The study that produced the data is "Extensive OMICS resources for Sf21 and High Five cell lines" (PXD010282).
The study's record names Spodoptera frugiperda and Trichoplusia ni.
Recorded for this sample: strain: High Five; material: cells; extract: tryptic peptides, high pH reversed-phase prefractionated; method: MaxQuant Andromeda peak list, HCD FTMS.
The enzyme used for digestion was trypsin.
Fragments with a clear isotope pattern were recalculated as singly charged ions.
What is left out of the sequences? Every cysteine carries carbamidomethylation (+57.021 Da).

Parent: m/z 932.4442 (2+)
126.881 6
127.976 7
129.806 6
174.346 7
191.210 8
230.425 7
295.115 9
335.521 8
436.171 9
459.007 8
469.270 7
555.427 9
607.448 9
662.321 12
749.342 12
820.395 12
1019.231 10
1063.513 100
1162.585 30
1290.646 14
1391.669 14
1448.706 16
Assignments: y6 = 662.321, y7 = 749.342, y8 = 820.395, y11 = 1063.513, y12 = 1162.585, y13 = 1290.646, y14 = 1391.669, y15 = 1448.706
Suggested sequence: TADQGTQVGSVASGSSQQR, fairly confident, 90%
Chemical formula: C72H122N26O32
Calculated monoisotopic mass: 1862.8718 Da
Precursor error: +1.1 ppm
Explained intensity: 65%
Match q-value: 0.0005